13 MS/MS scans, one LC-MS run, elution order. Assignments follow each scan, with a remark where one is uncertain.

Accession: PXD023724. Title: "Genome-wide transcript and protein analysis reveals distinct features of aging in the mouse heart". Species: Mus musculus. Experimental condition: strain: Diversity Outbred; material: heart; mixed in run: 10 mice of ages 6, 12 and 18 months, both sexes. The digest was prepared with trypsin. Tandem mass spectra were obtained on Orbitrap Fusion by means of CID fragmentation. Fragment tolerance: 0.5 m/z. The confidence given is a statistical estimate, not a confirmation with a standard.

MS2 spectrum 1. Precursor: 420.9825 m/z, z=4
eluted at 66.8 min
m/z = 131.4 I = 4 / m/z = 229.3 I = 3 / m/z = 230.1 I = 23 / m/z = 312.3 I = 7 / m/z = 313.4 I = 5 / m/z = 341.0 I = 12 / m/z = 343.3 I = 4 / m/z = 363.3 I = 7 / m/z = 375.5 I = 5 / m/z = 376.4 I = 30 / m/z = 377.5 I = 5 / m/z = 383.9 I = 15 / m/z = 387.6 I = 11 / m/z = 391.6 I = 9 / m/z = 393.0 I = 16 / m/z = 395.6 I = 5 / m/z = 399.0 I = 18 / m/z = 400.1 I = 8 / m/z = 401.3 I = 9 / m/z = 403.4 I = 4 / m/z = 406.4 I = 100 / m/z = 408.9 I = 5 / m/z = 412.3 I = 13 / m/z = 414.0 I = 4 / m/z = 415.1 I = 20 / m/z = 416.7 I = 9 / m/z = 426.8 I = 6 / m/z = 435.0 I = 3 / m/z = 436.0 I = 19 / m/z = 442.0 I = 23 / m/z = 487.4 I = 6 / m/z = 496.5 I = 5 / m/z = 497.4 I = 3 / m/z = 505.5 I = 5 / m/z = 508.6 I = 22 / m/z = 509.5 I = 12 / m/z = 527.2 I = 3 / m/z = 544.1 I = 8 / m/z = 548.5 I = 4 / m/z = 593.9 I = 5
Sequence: [TMT6plex]-IHNFGVIQEK[TMT6plex] plus a calcium ion in place of two protons (+37.947 Da), site not determined
Certainty: 90%
Protein match: Very long-chain specific acyl-CoA dehydrogenase, mitochondrial (Acadvl, P50544)
Observed mass: 1679.901 Da
Ion assignments: 343.3: b1, 376.4: y1, 377.5: y1 13C, 393.0: y4++, 416.7: precursor-H2O++++, 544.1: y7++

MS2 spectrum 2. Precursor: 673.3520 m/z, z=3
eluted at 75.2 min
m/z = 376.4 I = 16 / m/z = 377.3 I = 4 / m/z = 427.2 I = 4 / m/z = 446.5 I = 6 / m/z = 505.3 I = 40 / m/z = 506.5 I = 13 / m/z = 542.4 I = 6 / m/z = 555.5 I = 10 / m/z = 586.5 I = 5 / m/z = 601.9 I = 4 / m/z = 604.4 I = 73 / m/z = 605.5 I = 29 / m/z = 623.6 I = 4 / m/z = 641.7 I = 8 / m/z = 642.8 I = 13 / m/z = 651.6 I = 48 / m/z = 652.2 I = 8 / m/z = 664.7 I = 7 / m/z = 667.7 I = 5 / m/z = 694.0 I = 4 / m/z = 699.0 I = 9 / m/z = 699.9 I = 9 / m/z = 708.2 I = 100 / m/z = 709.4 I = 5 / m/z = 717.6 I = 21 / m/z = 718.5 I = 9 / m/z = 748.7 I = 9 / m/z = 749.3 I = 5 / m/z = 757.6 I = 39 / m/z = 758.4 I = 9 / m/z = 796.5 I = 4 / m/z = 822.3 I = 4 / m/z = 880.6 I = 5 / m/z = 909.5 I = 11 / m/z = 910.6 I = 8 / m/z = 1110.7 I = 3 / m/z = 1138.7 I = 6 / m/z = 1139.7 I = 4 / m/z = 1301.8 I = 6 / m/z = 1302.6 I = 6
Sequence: [TMT6plex]-YDGGSSIN[Deamidated]NYIVEK[TMT6plex]
Certainty: 50%
Next best: [TMT6plex]-YDGGSSINN[Deamidated]YIVEK[TMT6plex], probability 45%
Too few site-determining ions to place the modification firmly.
Protein match: Titin (Ttn, A2ASS6)
Observed mass: 2017.034 Da
Ion assignments for the first candidate: 376.4: y1, 377.3: y1 13C, 446.5: b7-H2O++, 505.3: y2, 506.5: y2 13C, 555.5: y7++, 586.5: y3-H2O, 604.4: y3, 605.5: y3 13C, 651.6: b10++, 699.0: y10++ or b11-H2O++, 708.2: b11++, 709.4: b5, 717.6: y4, 718.5: y4 13C, 748.7: b12-H2O++, 757.6: b12++, 796.5: b6, 880.6: y5, 909.5: b7, 910.6: b7 13C, 1138.7: b9, 1139.7: b9 13C, 1301.8: b10

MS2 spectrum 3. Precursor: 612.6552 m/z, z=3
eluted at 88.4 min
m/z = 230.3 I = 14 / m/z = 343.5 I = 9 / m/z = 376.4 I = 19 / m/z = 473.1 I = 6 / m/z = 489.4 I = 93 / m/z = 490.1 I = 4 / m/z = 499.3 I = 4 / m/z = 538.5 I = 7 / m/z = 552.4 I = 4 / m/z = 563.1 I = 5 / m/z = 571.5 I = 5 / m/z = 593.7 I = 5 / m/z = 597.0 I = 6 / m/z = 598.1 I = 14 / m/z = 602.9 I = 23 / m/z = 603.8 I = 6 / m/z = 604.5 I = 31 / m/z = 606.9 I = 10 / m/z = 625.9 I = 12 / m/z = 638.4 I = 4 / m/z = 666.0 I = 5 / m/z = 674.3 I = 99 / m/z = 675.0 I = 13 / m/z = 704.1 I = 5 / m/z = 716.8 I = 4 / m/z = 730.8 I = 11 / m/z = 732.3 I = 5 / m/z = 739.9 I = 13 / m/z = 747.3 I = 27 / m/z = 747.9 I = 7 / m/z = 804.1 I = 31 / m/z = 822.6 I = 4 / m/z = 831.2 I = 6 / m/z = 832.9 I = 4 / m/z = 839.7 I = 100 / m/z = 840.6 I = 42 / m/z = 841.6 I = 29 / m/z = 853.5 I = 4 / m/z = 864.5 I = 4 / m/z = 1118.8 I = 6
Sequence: [TMT6plex]-LSYTQQMEDLK[TMT6plex], carrying a sodium ion in place of a proton (+21.982 Da) at an undetermined site
Certainty: 90%
Protein match: Myosin-6 (Myh6, Q02566)
Observed mass: 1834.944 Da
Ion assignments: 343.5: b1, 376.4: y1, 489.4: y2, 597.0: b8-H2O++, 606.9: precursor-H2O+++, 674.3: b9++, 704.1: y9++, 730.8: b10++, 747.3: y10++, 822.6: b5

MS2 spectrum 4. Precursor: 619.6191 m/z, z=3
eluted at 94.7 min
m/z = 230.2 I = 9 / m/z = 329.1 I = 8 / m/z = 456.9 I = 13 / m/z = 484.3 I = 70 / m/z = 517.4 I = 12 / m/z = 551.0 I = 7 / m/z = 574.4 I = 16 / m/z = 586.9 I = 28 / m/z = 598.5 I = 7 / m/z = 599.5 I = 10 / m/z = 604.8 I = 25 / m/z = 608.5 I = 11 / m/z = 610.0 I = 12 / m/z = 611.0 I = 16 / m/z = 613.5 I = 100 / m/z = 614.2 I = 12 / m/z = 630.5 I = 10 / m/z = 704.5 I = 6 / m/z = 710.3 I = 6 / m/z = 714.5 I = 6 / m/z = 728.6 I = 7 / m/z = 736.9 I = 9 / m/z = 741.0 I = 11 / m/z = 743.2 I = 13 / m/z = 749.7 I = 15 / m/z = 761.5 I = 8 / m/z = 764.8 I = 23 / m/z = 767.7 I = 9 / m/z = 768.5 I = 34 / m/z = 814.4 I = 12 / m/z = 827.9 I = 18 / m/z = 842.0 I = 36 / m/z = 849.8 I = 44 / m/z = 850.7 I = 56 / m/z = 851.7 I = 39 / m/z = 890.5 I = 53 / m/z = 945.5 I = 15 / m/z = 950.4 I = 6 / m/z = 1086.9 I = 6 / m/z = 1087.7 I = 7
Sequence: [TMT6plex]-VTSLMEGC[Carbamidomethyl]DYQFR with a sodium ion in place of a proton (+21.982 Da); the site is not settled
Certainty: 90%
Protein match: Titin (Ttn, A2ASS6)
Observed mass: 1855.835 Da
Ion assignments: 329.1: b1, 456.9: b6++, 517.4: b3, 613.5: y4, 630.5: b4, 704.5: b10++, 710.3: y5-H2O, 714.5: y11++, 728.6: y5, 761.5: b5, 764.8: y12++, 768.5: b11++, 842.0: b12++, 945.5: y7

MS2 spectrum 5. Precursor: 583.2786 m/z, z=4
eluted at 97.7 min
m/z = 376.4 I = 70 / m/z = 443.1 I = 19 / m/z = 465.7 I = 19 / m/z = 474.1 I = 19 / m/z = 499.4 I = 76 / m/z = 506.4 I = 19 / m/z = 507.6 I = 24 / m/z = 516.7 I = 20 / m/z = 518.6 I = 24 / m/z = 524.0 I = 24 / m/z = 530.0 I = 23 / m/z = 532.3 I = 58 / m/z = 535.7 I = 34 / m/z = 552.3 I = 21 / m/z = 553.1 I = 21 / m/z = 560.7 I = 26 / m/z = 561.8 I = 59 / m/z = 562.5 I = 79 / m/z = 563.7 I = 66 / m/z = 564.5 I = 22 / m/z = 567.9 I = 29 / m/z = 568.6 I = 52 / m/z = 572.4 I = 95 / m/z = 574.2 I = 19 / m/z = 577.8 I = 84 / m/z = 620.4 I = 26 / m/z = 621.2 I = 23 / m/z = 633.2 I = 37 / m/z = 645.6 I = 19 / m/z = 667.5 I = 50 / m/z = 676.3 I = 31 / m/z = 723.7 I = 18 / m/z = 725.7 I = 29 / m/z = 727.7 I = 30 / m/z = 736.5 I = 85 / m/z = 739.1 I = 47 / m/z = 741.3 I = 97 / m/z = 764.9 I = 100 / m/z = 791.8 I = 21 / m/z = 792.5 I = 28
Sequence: [TMT6plex]-FETEISEDDIHANWK[TMT6plex] with a calcium ion in place of two protons (+37.947 Da); the site is not settled
Certainty: 90%
Protein match: Titin (Ttn, A2ASS6)
Observed mass: 2329.085 Da
Ion assignments: 376.4: y1, 443.1: y5++, 506.4: b2, 562.5: y2, 667.5: b9++, 676.3: y3, 736.5: b4, 741.3: y10++, 792.5: b11++

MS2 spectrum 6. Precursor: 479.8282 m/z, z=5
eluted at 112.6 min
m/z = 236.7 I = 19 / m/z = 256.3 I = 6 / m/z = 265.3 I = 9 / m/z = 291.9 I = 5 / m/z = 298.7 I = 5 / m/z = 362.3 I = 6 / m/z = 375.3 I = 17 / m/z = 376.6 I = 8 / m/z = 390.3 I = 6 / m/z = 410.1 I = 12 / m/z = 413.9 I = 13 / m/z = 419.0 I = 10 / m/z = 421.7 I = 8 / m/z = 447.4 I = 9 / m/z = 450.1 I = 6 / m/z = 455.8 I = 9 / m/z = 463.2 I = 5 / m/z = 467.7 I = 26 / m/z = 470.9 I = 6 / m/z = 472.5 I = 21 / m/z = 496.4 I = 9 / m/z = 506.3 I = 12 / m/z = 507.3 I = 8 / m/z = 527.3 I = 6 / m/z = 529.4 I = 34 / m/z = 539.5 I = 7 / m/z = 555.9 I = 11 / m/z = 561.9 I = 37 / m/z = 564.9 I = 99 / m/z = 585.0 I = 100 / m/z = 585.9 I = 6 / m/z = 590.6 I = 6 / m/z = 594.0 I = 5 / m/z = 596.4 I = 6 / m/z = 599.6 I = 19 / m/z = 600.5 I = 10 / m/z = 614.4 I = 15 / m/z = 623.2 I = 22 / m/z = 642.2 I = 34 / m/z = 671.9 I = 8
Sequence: [TMT6plex]-EHINLGC[Carbamidomethyl]DVDFDIAGPSIR plus a calcium ion in place of two protons (+37.947 Da), site not determined
Certainty: 90%
Protein match: Non-selective voltage-gated ion channel VDAC1 (Vdac1, Q60932)
Observed mass: 2394.105 Da
Ion assignments: 265.3: y5++, 362.3: b4++, 375.3: y3, 419.0: b5++, 447.4: b6++, 472.5: y4, 496.4: b2, 527.3: b7++, 529.4: y5, 555.9: y10-H2O++, 564.9: y10++, 585.0: b8++, 600.5: y6, 614.4: y11++, 671.9: y12++

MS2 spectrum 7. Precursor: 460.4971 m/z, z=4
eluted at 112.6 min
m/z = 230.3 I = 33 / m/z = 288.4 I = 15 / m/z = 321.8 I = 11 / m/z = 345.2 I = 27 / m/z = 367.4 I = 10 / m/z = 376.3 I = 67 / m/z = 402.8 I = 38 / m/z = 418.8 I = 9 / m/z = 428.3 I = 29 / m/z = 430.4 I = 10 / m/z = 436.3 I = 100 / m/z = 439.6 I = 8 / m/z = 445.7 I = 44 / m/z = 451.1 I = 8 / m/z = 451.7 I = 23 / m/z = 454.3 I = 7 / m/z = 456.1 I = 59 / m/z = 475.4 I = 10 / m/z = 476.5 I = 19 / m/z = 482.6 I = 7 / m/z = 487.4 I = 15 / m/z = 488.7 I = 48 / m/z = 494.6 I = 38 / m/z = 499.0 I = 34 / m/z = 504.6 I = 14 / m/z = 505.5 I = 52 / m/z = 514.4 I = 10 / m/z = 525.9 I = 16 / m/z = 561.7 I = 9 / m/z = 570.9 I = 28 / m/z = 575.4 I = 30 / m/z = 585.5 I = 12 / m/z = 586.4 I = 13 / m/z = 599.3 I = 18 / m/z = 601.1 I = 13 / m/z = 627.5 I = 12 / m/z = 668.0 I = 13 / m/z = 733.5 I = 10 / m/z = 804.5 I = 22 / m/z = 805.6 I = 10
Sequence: [TMT6plex]-DLQILAEFHEK[TMT6plex] + a calcium ion in place of two protons (+37.947 Da) (site open)
Certainty: 90%
Observed mass: 1837.959 Da
Ion assignments: 321.8: y3++, 345.2: b1, 376.3: y1, 418.8: y8+++, 430.4: a2, 456.1: precursor-H2O++++, 487.4: y2-H2O, 499.0: y10+++, 505.5: y2, 514.4: y6++, 525.9: b7++, 570.9: y7++, 586.4: b3, 599.3: b8++, 627.5: y8++, 668.0: b9++

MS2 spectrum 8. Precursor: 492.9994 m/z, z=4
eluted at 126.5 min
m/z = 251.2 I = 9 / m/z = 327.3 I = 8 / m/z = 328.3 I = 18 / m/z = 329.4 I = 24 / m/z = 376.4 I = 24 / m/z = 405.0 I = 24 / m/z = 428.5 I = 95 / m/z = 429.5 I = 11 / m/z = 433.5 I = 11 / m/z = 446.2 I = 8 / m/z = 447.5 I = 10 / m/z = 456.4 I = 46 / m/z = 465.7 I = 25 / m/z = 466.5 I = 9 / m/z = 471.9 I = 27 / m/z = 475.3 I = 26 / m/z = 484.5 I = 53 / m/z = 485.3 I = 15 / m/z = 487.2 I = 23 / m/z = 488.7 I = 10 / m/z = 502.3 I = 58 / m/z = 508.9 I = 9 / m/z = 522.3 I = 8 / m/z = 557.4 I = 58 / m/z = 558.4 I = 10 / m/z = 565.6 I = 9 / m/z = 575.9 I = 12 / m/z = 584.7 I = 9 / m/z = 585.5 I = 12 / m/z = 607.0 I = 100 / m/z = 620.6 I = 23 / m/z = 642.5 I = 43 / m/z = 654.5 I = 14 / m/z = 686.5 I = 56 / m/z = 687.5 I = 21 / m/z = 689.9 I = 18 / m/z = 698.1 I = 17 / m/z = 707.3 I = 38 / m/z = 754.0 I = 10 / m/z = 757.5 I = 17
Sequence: [TMT6plex]-VVEEAPSIFLDPETR, carrying a potassium ion in place of a proton (+37.956 Da) at an undetermined site
Certainty: 90%
Protein match: Propionyl-CoA carboxylase alpha chain, mitochondrial (Pcca, Q91ZA3)
Observed mass: 1967.968 Da
Ion assignments: 328.3: y5++, 329.4: b1, 428.5: b2, 429.5: b2 13C, 488.7: precursor-H2O++++, 502.3: y4, 557.4: b3, 607.0: y10++, 642.5: y11++, 686.5: b4, 687.5: b4 13C, 707.3: y12++, 757.5: b5

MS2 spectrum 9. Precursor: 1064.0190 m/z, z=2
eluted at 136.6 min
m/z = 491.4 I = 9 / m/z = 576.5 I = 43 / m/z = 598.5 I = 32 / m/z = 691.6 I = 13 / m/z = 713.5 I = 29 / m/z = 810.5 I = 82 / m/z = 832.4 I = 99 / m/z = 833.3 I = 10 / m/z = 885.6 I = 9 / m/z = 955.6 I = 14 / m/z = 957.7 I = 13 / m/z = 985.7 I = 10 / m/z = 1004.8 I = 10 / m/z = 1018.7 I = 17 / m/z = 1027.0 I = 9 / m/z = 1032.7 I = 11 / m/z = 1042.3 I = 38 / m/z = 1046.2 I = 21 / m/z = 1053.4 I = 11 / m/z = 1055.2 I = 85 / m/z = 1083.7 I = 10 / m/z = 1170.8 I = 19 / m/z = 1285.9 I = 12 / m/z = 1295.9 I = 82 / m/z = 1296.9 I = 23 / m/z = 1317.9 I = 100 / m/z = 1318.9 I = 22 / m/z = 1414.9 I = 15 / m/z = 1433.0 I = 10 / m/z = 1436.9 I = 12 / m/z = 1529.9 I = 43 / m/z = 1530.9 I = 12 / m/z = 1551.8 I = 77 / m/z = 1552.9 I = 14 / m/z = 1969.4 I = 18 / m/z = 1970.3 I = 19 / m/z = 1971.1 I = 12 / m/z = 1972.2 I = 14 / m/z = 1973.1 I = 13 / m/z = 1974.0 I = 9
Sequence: [TMT6plex]-TC[Carbamidomethyl]GFDFSGALEDISK[TMT6plex] with a sodium ion in place of a proton (+21.982 Da) (unlocalised)
Certainty: 90%
Protein match: Aspartate aminotransferase, mitochondrial (Got2, P05202)
Observed mass: 2126.023 Da
Ion assignments: 491.4: b2, 576.5: y3, 713.5: y4, 810.5: b5, 955.6: y6, 957.7: b6, 1055.2: precursor-H2O++, 1083.7: y8, 1170.8: y9, 1285.9: b10, 1317.9: y10, 1318.9: y10 13C, 1414.9: b11, 1433.0: y11, 1551.8: b12, 1552.9: b12 13C

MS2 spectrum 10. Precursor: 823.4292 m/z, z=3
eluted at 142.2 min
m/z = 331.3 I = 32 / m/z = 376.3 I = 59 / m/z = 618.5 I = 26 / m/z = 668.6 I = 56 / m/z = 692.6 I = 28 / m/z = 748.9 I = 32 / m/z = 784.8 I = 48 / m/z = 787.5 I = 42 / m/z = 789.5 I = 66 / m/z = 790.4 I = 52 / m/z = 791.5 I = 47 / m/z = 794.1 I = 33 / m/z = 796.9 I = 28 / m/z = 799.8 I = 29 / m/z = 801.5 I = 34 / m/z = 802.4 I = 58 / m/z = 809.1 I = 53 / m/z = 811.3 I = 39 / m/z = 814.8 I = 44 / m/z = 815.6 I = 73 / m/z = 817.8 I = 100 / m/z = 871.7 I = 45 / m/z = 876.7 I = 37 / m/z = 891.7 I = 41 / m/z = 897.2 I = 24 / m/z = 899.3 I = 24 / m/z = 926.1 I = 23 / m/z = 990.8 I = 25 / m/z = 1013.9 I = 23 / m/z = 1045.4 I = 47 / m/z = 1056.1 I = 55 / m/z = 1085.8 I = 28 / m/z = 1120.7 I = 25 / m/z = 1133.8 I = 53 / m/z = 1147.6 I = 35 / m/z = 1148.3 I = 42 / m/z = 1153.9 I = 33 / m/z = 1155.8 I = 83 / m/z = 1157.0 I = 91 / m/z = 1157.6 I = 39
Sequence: [TMT6plex]-QFLSGELEVELTPQGTLAER + a sodium ion in place of a proton (+21.982 Da) (site open)
Certainty: 40%
Observed mass: 2467.266 Da
Ion assignments: 618.5: b3, 668.6: y12++, 692.6: b10++, 748.9: b11++, 789.5: y14++, 799.8: b12++, 817.8: precursor-H2O+++, 871.7: y8, 891.7: b6, 926.1: y17++, 1056.1: y19++, 1085.8: y10, 1133.8: b8, 1147.6: b19++

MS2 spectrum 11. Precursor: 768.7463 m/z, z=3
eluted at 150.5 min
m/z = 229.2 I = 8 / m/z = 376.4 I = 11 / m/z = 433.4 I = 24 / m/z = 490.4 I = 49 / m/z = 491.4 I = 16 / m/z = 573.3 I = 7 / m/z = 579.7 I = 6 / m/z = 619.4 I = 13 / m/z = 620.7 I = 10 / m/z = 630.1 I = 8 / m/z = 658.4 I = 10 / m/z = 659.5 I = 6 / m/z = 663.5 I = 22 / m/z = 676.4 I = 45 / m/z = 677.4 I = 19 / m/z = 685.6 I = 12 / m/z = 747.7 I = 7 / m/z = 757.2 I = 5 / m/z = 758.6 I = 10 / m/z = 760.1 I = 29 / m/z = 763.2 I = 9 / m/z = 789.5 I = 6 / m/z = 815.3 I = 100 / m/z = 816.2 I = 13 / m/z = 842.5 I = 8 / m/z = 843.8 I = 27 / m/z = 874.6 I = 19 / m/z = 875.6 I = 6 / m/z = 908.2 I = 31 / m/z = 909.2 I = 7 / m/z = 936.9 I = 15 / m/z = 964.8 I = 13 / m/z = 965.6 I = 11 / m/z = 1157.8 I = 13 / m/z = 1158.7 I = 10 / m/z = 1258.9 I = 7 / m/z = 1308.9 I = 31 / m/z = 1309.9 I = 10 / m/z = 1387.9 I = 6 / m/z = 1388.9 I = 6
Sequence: [TMT6plex]-LQEEISDLTEQLGEGGK[TMT6plex]
Certainty: 99%
Monoisotopic mass: 2303.2262 Da
Error: -4.0 ppm
Protein match: Myosin-6 (Myh6, Q02566)
Observed mass: 2303.217 Da
Ion assignments: 376.4: y1, 433.4: y2, 490.4: y3, 491.4: y3 13C, 579.7: b8++, 619.4: y4, 630.1: b9++, 658.4: y5-H2O, 676.4: y5, 677.4: y5 13C, 685.6: b10-H2O++, 758.6: b11++, 763.2: precursor-H2O+++, 789.5: y6, 815.3: b12++, 842.5: b5, 843.8: b13++, 908.2: b14++, 936.9: b15++, 1157.8: b8, 1158.7: b8 13C, 1258.9: b9, 1387.9: b10

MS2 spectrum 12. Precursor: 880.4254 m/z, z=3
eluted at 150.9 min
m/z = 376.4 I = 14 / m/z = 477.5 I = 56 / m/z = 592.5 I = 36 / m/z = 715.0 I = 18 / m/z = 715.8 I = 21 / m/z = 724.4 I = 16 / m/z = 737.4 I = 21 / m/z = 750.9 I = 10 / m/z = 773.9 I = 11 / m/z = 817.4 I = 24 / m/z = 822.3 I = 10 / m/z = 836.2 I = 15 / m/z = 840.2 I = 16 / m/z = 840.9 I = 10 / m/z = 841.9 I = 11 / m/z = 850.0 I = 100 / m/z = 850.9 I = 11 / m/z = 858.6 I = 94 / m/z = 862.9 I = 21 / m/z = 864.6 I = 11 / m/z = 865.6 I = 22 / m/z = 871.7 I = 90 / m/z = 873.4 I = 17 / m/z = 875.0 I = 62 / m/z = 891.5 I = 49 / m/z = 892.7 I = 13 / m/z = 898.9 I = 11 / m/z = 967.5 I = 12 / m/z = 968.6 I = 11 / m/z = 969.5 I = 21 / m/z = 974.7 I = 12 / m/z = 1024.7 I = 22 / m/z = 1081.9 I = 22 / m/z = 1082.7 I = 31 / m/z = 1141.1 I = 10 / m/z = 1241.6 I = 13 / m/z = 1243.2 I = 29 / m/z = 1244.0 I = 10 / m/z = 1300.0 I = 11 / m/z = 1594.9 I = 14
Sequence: [TMT6plex]-GYFNEELSEILSDPSDDTK[TMT6plex] plus a sodium ion in place of a proton (+21.982 Da), site not determined
Certainty: 40%
Observed mass: 2638.254 Da
Ion assignments: 376.4: y1, 477.5: y2, 592.5: y3, 773.9: b11++, 817.4: b12++, 836.2: y13++, 891.5: y6, 892.7: y6 13C, 969.5: b6, 1024.7: b16++, 1081.9: b17++, 1082.7: b7

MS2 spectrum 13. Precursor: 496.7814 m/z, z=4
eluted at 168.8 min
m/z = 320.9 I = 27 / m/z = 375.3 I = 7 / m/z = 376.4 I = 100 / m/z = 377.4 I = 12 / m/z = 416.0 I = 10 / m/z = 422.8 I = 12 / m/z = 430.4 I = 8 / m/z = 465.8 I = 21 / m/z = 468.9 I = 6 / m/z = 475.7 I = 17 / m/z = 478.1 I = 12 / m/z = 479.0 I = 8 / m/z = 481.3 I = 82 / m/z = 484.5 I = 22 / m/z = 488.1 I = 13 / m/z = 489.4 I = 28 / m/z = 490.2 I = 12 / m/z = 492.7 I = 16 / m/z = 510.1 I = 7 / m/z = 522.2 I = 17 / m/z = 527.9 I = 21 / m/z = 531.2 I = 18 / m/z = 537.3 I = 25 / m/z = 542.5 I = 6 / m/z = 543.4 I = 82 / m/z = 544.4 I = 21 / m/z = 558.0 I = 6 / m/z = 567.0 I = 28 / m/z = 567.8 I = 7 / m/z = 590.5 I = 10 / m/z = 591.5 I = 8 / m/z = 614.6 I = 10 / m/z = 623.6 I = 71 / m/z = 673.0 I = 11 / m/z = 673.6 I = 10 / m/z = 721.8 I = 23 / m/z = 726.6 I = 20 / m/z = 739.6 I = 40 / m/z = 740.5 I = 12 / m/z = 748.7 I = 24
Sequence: [TMT6plex]-ISLPVILM[Oxidation]DETLK[TMT6plex] with a calcium ion in place of two protons (+37.947 Da) (unlocalised)
Certainty: 90%
Protein match: Sarcoplasmic/endoplasmic reticulum calcium ATPase 2 (Atp2a2, O55143)
Observed mass: 1983.096 Da
Ion assignments: 376.4: y1, 377.4: y1 13C, 430.4: b2, 489.4: y2, 492.7: precursor-H2O++++, 543.4: b3, 544.4: b3 13C, 558.0: y7-H2O++, 567.0: y7++, 590.5: y3, 614.6: b9++ or y8-H2O++, 623.6: y8++, 673.0: y9++, 721.8: y10++, 739.6: b5, 740.5: b5 13C, 748.7: b11++